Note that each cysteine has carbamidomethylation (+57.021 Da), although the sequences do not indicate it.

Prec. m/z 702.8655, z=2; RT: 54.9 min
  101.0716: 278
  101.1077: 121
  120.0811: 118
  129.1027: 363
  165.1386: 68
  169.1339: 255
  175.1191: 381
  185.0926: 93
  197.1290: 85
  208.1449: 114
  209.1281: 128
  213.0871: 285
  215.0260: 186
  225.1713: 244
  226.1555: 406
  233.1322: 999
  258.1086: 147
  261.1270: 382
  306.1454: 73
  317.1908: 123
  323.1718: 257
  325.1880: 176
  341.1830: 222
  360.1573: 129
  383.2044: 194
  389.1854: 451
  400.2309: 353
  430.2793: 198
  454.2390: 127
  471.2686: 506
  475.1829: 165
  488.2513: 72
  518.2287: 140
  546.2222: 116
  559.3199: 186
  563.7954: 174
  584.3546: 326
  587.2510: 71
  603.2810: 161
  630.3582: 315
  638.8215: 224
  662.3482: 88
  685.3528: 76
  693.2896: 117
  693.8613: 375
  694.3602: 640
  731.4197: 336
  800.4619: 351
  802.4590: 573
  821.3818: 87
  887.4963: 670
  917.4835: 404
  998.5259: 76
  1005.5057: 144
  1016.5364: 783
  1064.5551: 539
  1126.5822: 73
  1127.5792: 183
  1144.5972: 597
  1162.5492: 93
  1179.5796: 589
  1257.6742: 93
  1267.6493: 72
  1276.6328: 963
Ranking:
- KPDFDAFIAPQR (prob. 0.99)
Elemental formula: C65H97N17O18
Monoisotopic mass: 1403.7197 Da
Share of listed intensity explained: 56%
Protein match: Phosphoribulokinase (PRK, D8LBI0)
Protein's organism: Ectocarpus siliculosus
Observed mass: 1403.716 Da
Explained peaks:
- y11, 1276.6328
- precursor-NH3 2+, 694.3602
- y10, 1179.5796
- y7, 802.4590
- y9, 1064.5551
- y4, 471.2686
- b2, 226.1555
- y8, 917.4835
- y1, 175.1191
- precursor-H2O 2+, 693.8613
- y3, 400.2309
- y6, 731.4197
- y5, 584.3546
- internal PD, 213.0871
- Q immonium, 101.0716
- b3-H2O, 323.1718
- y11 2+, 638.8215
- b3, 341.1830
- y3-NH3, 383.2044
- internal PDFD, 475.1829
- b5, 603.2810
- b9, 1005.5057
- internal PDF, 360.1573
- b2-NH3, 209.1281
- y4-NH3, 454.2390
- a1, 101.1077
- F immonium, 120.0811
- internal PDFDAF, 693.2896
- internal PDFDA, 546.2222
- b2-H2O, 208.1449
- y10-NH3, 1162.5492
- internal PD-CO, 185.0926
- b7, 821.3818
- b4, 488.2513
Probable co-eluting peptide: M(ox)LQESVAAELAAR (2+, m/z 702.86): b2 261.1270, b3 389.1854, y4 430.2793, b4 518.2287, y5 559.3199, y6 630.3582, y8 800.4619, y9 887.4963, y10 1016.5364, y11 1144.5972, y12 1257.6742

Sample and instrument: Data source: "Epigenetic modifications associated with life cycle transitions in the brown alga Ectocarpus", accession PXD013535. Derived from Ectocarpus siliculosus. Sample details: strain: Ec32; material: histones from isolated nuclei; extract: acid-extracted histones, SDS-PAGE gel band, protease digest. Proteins were digested with trypsin. Acquired on Q Exactive HF-X with HCD.